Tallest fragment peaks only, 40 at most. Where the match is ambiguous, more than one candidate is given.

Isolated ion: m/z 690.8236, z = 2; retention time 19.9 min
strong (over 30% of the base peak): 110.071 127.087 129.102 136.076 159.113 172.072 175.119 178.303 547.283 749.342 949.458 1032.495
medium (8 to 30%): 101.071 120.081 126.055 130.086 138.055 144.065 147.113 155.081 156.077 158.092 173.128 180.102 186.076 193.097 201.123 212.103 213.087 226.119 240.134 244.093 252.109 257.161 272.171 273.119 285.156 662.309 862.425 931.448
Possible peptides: {"GNIM(ox)SISDGTVDR": "confident"}
Elemental formula: C54H93N17O23S | Monoisotopic mass: 1379.6351 Da | Precursor error: -1.8 ppm | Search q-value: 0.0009 | Species: Scylla paramamosain | Observed mass: 1379.633 Da
Annotation: 175.12: y1 | 547.28: y5 | 662.31: y6 | 749.34: y7 | 862.43: y8 | 949.46: y9 | 172.07: b2 | 285.16: b3 | 158.09: y1-NH3 | 273.12: y2-NH3 | 931.45: y9-H2O | 1032.50: y10-CH4SO | 257.16: a3 | 173.13: internal SI-CO | 201.12: internal SI

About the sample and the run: The sample derives from Scylla paramamosain. Protein cleavage by trypsin. Instrument: Orbitrap Fusion Lumos (fragmentation by HCD).